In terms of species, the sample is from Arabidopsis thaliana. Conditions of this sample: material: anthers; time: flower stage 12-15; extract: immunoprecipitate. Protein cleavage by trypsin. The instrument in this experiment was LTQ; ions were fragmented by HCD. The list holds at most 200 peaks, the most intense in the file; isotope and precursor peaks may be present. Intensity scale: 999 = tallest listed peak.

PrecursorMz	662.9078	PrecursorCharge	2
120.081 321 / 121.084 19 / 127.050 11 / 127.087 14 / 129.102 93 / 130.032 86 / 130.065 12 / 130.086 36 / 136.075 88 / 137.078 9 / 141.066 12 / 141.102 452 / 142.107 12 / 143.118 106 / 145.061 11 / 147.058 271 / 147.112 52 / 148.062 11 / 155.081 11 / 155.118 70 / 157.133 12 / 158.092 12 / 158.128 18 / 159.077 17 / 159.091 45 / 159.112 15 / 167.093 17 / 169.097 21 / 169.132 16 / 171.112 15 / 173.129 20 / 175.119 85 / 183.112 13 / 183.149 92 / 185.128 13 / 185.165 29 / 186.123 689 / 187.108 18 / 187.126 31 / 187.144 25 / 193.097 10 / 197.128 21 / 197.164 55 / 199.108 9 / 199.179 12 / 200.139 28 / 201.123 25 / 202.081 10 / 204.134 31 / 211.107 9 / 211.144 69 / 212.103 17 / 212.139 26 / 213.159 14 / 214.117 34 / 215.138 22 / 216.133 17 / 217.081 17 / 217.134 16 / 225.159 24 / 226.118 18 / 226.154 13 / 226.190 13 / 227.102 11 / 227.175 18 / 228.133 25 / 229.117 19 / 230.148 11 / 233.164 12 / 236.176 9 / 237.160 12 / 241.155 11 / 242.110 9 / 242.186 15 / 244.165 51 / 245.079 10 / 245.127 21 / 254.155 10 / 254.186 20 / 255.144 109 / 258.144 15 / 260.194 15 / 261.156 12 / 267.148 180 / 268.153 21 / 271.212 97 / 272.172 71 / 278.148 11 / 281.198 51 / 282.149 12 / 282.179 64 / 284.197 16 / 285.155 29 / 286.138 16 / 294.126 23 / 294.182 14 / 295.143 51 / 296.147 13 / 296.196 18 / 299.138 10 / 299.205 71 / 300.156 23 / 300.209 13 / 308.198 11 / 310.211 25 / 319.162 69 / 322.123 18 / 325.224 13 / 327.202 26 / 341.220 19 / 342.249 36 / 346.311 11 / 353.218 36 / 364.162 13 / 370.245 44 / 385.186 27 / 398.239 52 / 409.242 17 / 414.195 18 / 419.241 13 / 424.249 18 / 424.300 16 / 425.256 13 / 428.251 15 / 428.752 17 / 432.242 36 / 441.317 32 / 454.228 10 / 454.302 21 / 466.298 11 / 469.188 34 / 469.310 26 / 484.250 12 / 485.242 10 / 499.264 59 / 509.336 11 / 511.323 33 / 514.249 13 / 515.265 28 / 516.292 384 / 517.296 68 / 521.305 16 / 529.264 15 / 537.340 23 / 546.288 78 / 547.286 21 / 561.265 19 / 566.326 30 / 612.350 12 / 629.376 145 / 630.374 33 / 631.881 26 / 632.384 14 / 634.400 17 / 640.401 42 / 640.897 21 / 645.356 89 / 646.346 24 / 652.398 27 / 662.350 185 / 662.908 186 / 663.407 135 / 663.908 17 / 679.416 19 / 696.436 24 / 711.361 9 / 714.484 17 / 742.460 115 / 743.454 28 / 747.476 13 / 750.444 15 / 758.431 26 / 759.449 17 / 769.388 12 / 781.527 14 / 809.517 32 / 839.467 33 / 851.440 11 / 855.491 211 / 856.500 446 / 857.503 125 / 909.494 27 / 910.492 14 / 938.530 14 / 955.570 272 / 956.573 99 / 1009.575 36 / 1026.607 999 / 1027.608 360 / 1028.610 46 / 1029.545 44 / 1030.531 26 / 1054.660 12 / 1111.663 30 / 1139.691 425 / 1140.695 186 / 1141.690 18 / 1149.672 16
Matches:
  (cam)-KLAVNLIPFPR (confidence 80%)
  K(cam)LAVNLIPFPR (confidence 10%)
Same sequence; the site is what is uncertain.
Precursor neutral mass: 1323.801 Da
Peak identities for the leading candidate:
m/z 120.081: imm F
m/z 121.084: imm F M+1
m/z 143.118: int(AV-CO)
m/z 157.133: int(LA-CO)
m/z 158.092: y1-NH3
m/z 158.128: a1
m/z 171.112: int(AV)
m/z 175.119: y1
m/z 183.149: int(IP-CO)
m/z 185.128: int(LA)
m/z 186.123: b1
m/z 187.126: b1 M+1
m/z 199.179: int(LI-CO)
m/z 200.139: int(NL-CO)
m/z 211.144: int(IP)
m/z 214.117: int(VN)
m/z 217.134: int(PF-CO)
m/z 227.175: int(LI)
m/z 228.133: int(NL)
m/z 245.127: int(PF)
m/z 255.144: y2-NH3
m/z 271.212: a2
m/z 272.172: y2
m/z 281.198: b2-H2O
m/z 282.179: b2-NH3
m/z 284.197: int(LAV)
m/z 285.155: int(AVN)
m/z 299.205: b2
m/z 300.209: b2 M+1
m/z 327.202: int(VNL)
m/z 341.220: int(NLI)
m/z 342.249: a3
m/z 353.218: b3-NH3
m/z 370.245: b3
m/z 398.239: int(LAVN)
m/z 419.241: y3
m/z 428.752: y7++
m/z 441.317: a4
m/z 469.310: b4
m/z 499.264: y4-NH3
m/z 516.292: y4
m/z 517.296: y4 M+1
m/z 566.326: b5-NH3
m/z 612.350: y5-NH3
m/z 629.376: y5
m/z 630.374: y5 M+1
m/z 662.908: precursor++
m/z 663.407: precursor++ M+1
m/z 663.908: precursor++ M+2
m/z 679.416: b6-NH3
m/z 696.436: b6
m/z 742.460: y6
m/z 781.527: a7
m/z 809.517: b7
m/z 839.467: y7-NH3
m/z 856.500: y7
m/z 857.503: y7 M+1
m/z 955.570: y8
m/z 956.573: y8 M+1
m/z 1009.575: y9-NH3
m/z 1026.607: y9
m/z 1027.608: y9 M+1
m/z 1028.610: y9 M+2
m/z 1139.691: y10
m/z 1140.695: y10 M+1
m/z 1141.690: y10 M+2